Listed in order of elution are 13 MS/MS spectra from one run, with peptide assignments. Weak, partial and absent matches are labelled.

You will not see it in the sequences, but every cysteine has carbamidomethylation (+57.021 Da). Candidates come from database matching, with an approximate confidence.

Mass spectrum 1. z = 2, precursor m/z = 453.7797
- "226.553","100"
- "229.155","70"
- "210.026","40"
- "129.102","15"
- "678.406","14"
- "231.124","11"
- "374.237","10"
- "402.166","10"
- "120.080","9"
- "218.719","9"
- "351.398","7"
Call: KKHGNIPL
Assignment confidence: 60%
Neutral mass: 905.545 Da
Fragment ions:
- "226.553","100" <?>
- "229.155","70" <y2>
- "210.026","40" <?>
- "129.102","15" <?>
- "678.406","14" <b6>
- "231.124","11" <?>
- "374.237","10" <?>
- "402.166","10" <?>
- "120.080","9" <?>
- "218.719","9" <?>
- "351.398","7" <?>

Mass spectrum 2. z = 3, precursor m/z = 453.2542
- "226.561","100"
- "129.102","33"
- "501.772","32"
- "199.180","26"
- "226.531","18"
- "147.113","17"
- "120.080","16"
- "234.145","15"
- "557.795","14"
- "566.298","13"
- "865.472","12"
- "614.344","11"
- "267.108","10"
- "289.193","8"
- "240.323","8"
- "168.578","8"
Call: LIEHGKFEGLSK
Assignment confidence: 90%
Molecular formula: C62H100N16O18 | Calculated mass: 1356.7402 Da | Bond coverage: 5 of 11 | Neutral mass: 1356.741 Da
Fragment ions:
- "226.561","100" <?>
- "129.102","33" <y1-H2O>
- "501.772","32" <y9 2+>
- "199.180","26" <a2>
- "226.531","18" <?>
- "147.113","17" <y1>
- "120.080","16" <immonium F>
- "234.145","15" <y2>
- "557.795","14" <?>
- "566.298","13" <y10 2+>
- "865.472","12" <y8>
- "614.344","11" <?>
- "267.108","10" <?>
- "289.193","8" <?>
- "240.323","8" <?>
- "168.578","8" <?>

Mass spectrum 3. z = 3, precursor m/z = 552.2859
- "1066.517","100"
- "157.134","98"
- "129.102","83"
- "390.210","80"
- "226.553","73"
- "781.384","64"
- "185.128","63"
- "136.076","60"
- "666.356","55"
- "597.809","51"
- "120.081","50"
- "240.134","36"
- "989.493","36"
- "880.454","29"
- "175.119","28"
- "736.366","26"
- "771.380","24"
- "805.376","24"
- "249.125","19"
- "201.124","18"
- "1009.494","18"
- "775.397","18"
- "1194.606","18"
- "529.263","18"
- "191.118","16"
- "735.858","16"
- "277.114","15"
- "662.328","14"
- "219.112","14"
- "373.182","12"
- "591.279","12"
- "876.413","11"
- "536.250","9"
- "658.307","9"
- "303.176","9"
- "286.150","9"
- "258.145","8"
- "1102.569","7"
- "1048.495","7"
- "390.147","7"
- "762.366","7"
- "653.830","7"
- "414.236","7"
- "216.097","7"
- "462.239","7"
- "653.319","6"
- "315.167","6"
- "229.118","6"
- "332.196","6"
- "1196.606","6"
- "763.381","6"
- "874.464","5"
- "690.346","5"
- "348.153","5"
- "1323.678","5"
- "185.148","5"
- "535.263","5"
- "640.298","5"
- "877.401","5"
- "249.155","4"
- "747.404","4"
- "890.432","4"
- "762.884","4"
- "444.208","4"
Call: LAFEKGEVDIYSQR
Assignment confidence: 99%
Molecular formula: C74H115N19O24 | Calculated mass: 1653.8362 Da | Bond coverage: 13 of 13 | Neutral mass: 1653.836 Da
Fragment ions:
- "1066.517","100" <y9>
- "157.134","98" <a2>
- "129.102","83" <?>
- "390.210","80" <y3>
- "226.553","73" <?>
- "781.384","64" <y6>
- "185.128","63" <b2>
- "136.076","60" <immonium Y>
- "666.356","55" <y5>
- "597.809","51" <y10 2+>
- "120.081","50" <immonium F>
- "240.134","36" <int. EK-H2O>
- "989.493","36" <b9>
- "880.454","29" <y7>
- "175.119","28" <y1>
- "736.366","26" <y12 2+ isotope>
- "771.380","24" <y13 2+>
- "805.376","24" <?>
- "249.125","19" <?>
- "201.124","18" <int. EV-CO>
- "1009.494","18" <y8>
- "775.397","18" <b7>
- "1194.606","18" <y10>
- "529.263","18" <?>
- "191.118","16" <int. AF-CO>
- "735.858","16" <y12 2+>
- "277.114","15" <?>
- "662.328","14" <y11 2+>
- "219.112","14" <int. AF>
- "373.182","12" <y3-NH3>
- "591.279","12" <?>
- "876.413","11" <?>
- "536.250","9" <y4-NH3>
- "658.307","9" <?>
- "303.176","9" <y2>
- "286.150","9" <y2-NH3>
- "258.145","8" <int. EK>
- "1102.569","7" <b10>
- "1048.495","7" <y9-H2O>
- "390.147","7" <?>
- "762.366","7" <y13-H2O 2+>
- "653.830","7" <?>
- "414.236","7" <int. KGEV>
- "216.097","7" <int. SQ>
- "462.239","7" <?>
- "653.319","6" <y11-H2O 2+>
- "315.167","6" <b6-NH3 2+>
- "229.118","6" <int. EV>
- "332.196","6" <b3>
- "1196.606","6" <?>
- "763.381","6" <y6-H2O>
- "874.464","5" <b8>
- "690.346","5" <?>
- "348.153","5" <int. AFE>
- "1323.678","5" <?>
- "185.148","5" <?>
- "535.263","5" <y4-H2O>
- "640.298","5" <?>
- "877.401","5" <?>
- "249.155","4" <?>
- "747.404","4" <a7>
- "890.432","4" <?>
- "762.884","4" <?>
- "444.208","4" <int. EKGE>

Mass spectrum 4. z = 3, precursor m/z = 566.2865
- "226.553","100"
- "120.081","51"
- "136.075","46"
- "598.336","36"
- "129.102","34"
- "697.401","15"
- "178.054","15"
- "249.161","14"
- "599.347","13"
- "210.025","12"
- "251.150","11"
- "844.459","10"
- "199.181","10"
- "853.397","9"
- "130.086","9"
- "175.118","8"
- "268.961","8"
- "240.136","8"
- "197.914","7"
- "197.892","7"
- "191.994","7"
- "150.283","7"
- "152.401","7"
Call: LHSTENGNFVFYIR
Assignment confidence: 90%
Molecular formula: C78H113N21O22 | Calculated mass: 1695.8369 Da | Bond coverage: 5 of 13 | Neutral mass: 1695.838 Da
Fragment ions:
- "226.553","100" <?>
- "120.081","51" <immonium F>
- "136.075","46" <immonium Y>
- "598.336","36" <y4>
- "129.102","34" <?>
- "697.401","15" <y5>
- "178.054","15" <?>
- "249.161","14" <?>
- "599.347","13" <?>
- "210.025","12" <?>
- "251.150","11" <b2>
- "844.459","10" <y6>
- "199.181","10" <?>
- "853.397","9" <?>
- "130.086","9" <?>
- "175.118","8" <y1>
- "268.961","8" <?>
- "240.136","8" <?>
- "197.914","7" <?>
- "197.892","7" <?>
- "191.994","7" <?>
- "150.283","7" <?>
- "152.401","7" <?>

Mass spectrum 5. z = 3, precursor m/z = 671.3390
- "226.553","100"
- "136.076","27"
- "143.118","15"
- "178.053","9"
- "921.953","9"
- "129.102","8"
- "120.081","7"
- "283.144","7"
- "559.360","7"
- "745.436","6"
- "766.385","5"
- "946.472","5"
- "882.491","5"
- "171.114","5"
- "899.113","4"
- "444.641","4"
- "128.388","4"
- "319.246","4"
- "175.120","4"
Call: AVYFYNDKEHWGTLIR
Assignment confidence: 90%
Molecular formula: C95H134N24O25 | Calculated mass: 2010.9952 Da | Bond coverage: 6 of 15 | Neutral mass: 2010.995 Da
Fragment ions:
- "226.553","100" <?>
- "136.076","27" <immonium Y>
- "143.118","15" <a2>
- "178.053","9" <?>
- "921.953","9" <?>
- "129.102","8" <?>
- "120.081","7" <immonium F>
- "283.144","7" <?>
- "559.360","7" <y5>
- "745.436","6" <y6>
- "766.385","5" <y12 2+>
- "946.472","5" <?>
- "882.491","5" <y7>
- "171.114","5" <b2>
- "899.113","4" <?>
- "444.641","4" <?>
- "128.388","4" <?>
- "319.246","4" <?>
- "175.120","4" <y1>

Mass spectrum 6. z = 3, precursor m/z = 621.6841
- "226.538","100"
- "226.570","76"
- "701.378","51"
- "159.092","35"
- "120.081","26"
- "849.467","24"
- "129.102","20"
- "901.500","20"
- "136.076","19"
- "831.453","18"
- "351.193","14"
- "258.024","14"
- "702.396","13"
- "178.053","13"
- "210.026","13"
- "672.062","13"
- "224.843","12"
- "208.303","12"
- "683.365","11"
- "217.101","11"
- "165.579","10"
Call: RPTVFFTITVPDDKVK
Assignment confidence: 60%
Neutral mass: 1862.030 Da
Fragment ions:
- "226.538","100" <?>
- "226.570","76" <?>
- "701.378","51" <y6>
- "159.092","35" <?>
- "120.081","26" <immonium F>
- "849.467","24" <b7>
- "129.102","20" <y1-H2O>
- "901.500","20" <y8>
- "136.076","19" <?>
- "831.453","18" <b7-H2O>
- "351.193","14" <y6 2+>
- "258.024","14" <?>
- "702.396","13" <?>
- "178.053","13" <?>
- "210.026","13" <?>
- "672.062","13" <?>
- "224.843","12" <?>
- "208.303","12" <?>
- "683.365","11" <y6-H2O>
- "217.101","11" <?>
- "165.579","10" <?>

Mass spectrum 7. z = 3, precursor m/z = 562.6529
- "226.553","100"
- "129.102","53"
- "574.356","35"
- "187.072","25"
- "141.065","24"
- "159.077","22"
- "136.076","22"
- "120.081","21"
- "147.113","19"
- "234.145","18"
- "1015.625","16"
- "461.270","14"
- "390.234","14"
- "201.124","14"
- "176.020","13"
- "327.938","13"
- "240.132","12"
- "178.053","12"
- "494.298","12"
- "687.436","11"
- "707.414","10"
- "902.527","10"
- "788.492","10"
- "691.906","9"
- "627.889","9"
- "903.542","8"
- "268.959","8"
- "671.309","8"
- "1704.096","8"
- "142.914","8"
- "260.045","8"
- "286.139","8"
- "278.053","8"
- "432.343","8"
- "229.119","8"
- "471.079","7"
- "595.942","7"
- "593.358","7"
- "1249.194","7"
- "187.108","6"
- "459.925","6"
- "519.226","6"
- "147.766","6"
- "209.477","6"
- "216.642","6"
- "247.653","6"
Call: ADVEQKLNTILASGVK
Assignment confidence: 99%
Molecular formula: C73H128N20O25 | Calculated mass: 1684.9359 Da | Bond coverage: 10 of 15 | Neutral mass: 1684.937 Da
Fragment ions:
- "226.553","100" <?>
- "129.102","53" <y1-H2O>
- "574.356","35" <y6>
- "187.072","25" <b2>
- "141.065","24" <?>
- "159.077","22" <a2>
- "136.076","22" <?>
- "120.081","21" <?>
- "147.113","19" <y1>
- "234.145","18" <?>
- "1015.625","16" <y10>
- "461.270","14" <y5>
- "390.234","14" <y4>
- "201.124","14" <?>
- "176.020","13" <?>
- "327.938","13" <?>
- "240.132","12" <?>
- "178.053","12" <?>
- "494.298","12" <?>
- "687.436","11" <y7>
- "707.414","10" <?>
- "902.527","10" <y9>
- "788.492","10" <y8>
- "691.906","9" <y13-H2O 2+>
- "627.889","9" <?>
- "903.542","8" <?>
- "268.959","8" <?>
- "671.309","8" <?>
- "1704.096","8" <?>
- "142.914","8" <?>
- "260.045","8" <?>
- "286.139","8" <b3>
- "278.053","8" <?>
- "432.343","8" <?>
- "229.119","8" <?>
- "471.079","7" <?>
- "595.942","7" <?>
- "593.358","7" <?>
- "1249.194","7" <?>
- "187.108","6" <y4-NH3 2+>
- "459.925","6" <?>
- "519.226","6" <?>
- "147.766","6" <?>
- "209.477","6" <?>
- "216.642","6" <?>
- "247.653","6" <?>

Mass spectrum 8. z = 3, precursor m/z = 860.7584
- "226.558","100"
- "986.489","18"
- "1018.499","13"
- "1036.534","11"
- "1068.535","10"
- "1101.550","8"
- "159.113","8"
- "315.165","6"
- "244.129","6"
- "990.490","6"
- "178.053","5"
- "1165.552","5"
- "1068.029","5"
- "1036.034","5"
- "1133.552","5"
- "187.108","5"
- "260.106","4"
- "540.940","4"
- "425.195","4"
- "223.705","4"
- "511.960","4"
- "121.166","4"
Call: SVGAMVGSGGIVAITEDRCM[Oxidation]VEVAR
Assignment confidence: 60%
Neutral mass: 2579.253 Da
Fragment ions:
- "226.558","100" <?>
- "986.489","18" <?>
- "1018.499","13" <y19 2+>
- "1036.534","11" <y20-CH4SO 2+ isotope>
- "1068.535","10" <y20 2+ isotope>
- "1101.550","8" <y21-CH4SO 2+>
- "159.113","8" <a2>
- "315.165","6" <b4>
- "244.129","6" <b3>
- "990.490","6" <?>
- "178.053","5" <?>
- "1165.552","5" <?>
- "1068.029","5" <y20 2+>
- "1036.034","5" <y20-CH4SO 2+>
- "1133.552","5" <y21 2+>
- "187.108","5" <b2>
- "260.106","4" <int. GAM>
- "540.940","4" <?>
- "425.195","4" <?>
- "223.705","4" <?>
- "511.960","4" <?>
- "121.166","4" <?>

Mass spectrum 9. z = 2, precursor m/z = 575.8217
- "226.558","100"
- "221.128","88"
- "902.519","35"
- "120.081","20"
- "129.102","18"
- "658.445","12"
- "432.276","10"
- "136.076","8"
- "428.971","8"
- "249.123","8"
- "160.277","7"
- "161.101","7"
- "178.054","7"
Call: TFDELITLAK
Assignment confidence: 90%
Molecular formula: C53H87N11O17 | Calculated mass: 1149.6281 Da | Bond coverage: 3 of 9 | Neutral mass: 1149.629 Da
Fragment ions:
- "226.558","100" <?>
- "221.128","88" <a2>
- "902.519","35" <y8>
- "120.081","20" <immonium F>
- "129.102","18" <y1-H2O>
- "658.445","12" <y6>
- "432.276","10" <y4>
- "136.076","8" <?>
- "428.971","8" <?>
- "249.123","8" <b2>
- "160.277","7" <?>
- "161.101","7" <?>
- "178.054","7" <?>

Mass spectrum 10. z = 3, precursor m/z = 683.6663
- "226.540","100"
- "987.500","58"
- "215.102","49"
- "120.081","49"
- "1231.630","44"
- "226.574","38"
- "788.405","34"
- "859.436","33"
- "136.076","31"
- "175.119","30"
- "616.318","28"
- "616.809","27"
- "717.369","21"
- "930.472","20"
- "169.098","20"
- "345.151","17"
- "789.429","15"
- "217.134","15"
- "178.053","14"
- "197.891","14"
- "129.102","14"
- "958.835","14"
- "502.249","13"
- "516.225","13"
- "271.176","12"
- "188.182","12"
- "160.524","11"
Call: VDANGFVDPFGAAAEIYHR
Assignment confidence: 90%
Molecular formula: C93H133N25O28 | Calculated mass: 2047.9752 Da | Bond coverage: 8 of 18 | Neutral mass: 2047.977 Da
Fragment ions:
- "226.540","100" <?>
- "987.500","58" <y9>
- "215.102","49" <b2>
- "120.081","49" <immonium F>
- "1231.630","44" <y11>
- "226.574","38" <?>
- "788.405","34" <y6>
- "859.436","33" <y7>
- "136.076","31" <immonium Y>
- "175.119","30" <y1>
- "616.318","28" <y11 2+>
- "616.809","27" <?>
- "717.369","21" <y5>
- "930.472","20" <y8>
- "169.098","20" <?>
- "345.151","17" <?>
- "789.429","15" <?>
- "217.134","15" <?>
- "178.053","14" <?>
- "197.891","14" <?>
- "129.102","14" <?>
- "958.835","14" <?>
- "502.249","13" <?>
- "516.225","13" <?>
- "271.176","12" <?>
- "188.182","12" <?>
- "160.524","11" <?>

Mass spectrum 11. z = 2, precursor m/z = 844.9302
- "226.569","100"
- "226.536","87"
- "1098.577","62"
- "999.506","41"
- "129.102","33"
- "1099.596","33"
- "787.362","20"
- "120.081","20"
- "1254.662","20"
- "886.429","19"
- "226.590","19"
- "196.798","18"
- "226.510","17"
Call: EGTFGVVIVDNFYTK
Assignment confidence: 90%
Molecular formula: C79H117N17O24 | Calculated mass: 1687.8457 Da | Bond coverage: 5 of 14 | Neutral mass: 1687.846 Da
Fragment ions:
- "226.569","100" <?>
- "226.536","87" <?>
- "1098.577","62" <y9>
- "999.506","41" <y8>
- "129.102","33" <y1-H2O>
- "1099.596","33" <?>
- "787.362","20" <y6>
- "120.081","20" <immonium F>
- "1254.662","20" <y11>
- "886.429","19" <y7>
- "226.590","19" <?>
- "196.798","18" <?>
- "226.510","17" <?>

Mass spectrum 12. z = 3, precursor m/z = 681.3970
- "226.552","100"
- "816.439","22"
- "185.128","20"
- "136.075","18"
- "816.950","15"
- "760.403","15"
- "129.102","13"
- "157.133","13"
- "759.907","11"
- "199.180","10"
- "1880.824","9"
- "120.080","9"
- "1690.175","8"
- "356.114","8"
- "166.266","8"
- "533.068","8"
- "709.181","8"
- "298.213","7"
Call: IALILGSGLGFLADKVNNAR
Assignment confidence: 60%
Neutral mass: 2041.169 Da
Fragment ions:
- "226.552","100" <?>
- "816.439","22" <y7>
- "185.128","20" <b2>
- "136.075","18" <?>
- "816.950","15" <?>
- "760.403","15" <y15 2+ isotope>
- "129.102","13" <?>
- "157.133","13" <a2>
- "759.907","11" <y15 2+>
- "199.180","10" <?>
- "1880.824","9" <?>
- "120.080","9" <immonium F>
- "1690.175","8" <?>
- "356.114","8" <?>
- "166.266","8" <?>
- "533.068","8" <?>
- "709.181","8" <?>
- "298.213","7" <b3>

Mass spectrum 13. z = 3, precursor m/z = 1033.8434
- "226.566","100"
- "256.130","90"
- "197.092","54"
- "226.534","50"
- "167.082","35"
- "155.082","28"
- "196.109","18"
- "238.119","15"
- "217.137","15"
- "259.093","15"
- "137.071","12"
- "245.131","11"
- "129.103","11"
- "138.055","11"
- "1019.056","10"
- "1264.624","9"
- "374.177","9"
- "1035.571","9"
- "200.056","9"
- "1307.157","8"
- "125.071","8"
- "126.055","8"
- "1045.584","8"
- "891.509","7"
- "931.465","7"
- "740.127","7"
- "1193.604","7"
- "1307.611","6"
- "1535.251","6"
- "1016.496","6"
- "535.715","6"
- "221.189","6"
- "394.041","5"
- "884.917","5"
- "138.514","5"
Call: MLELGPGDSITIDTGHVVAFDGSVNWNVR
Assignment confidence: 60%
Neutral mass: 3098.508 Da
Fragment ions:
- "226.566","100" <?>
- "256.130","90" <?>
- "197.092","54" <?>
- "226.534","50" <?>
- "167.082","35" <?>
- "155.082","28" <?>
- "196.109","18" <?>
- "238.119","15" <?>
- "217.137","15" <a2>
- "259.093","15" <?>
- "137.071","12" <?>
- "245.131","11" <b2>
- "129.103","11" <?>
- "138.055","11" <?>
- "1019.056","10" <?>
- "1264.624","9" <y11>
- "374.177","9" <b3>
- "1035.571","9" <?>
- "200.056","9" <?>
- "1307.157","8" <y25 2+>
- "125.071","8" <?>
- "126.055","8" <?>
- "1045.584","8" <?>
- "891.509","7" <?>
- "931.465","7" <y8>
- "740.127","7" <?>
- "1193.604","7" <?>
- "1307.611","6" <?>
- "1535.251","6" <?>
- "1016.496","6" <?>
- "535.715","6" <?>
- "221.189","6" <?>
- "394.041","5" <?>
- "884.917","5" <?>
- "138.514","5" <?>

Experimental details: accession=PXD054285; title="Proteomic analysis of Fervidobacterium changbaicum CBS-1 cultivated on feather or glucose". Sample: Fervidobacterium changbaicum. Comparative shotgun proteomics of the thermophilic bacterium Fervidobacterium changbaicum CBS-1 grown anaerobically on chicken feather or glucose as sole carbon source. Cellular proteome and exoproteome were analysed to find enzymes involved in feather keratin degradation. Bead-beating protein extraction, short SDS-PAGE migration, single band excision, cysteine alkylation, trypsin digestion; Exploris 480 data-dependent acquisition, label-free spectral counting. Recorded for this sample: strain: CBS-1; genome: CP026721. Proteolytic enzyme: trypsin. The instrument was Orbitrap Exploris 480.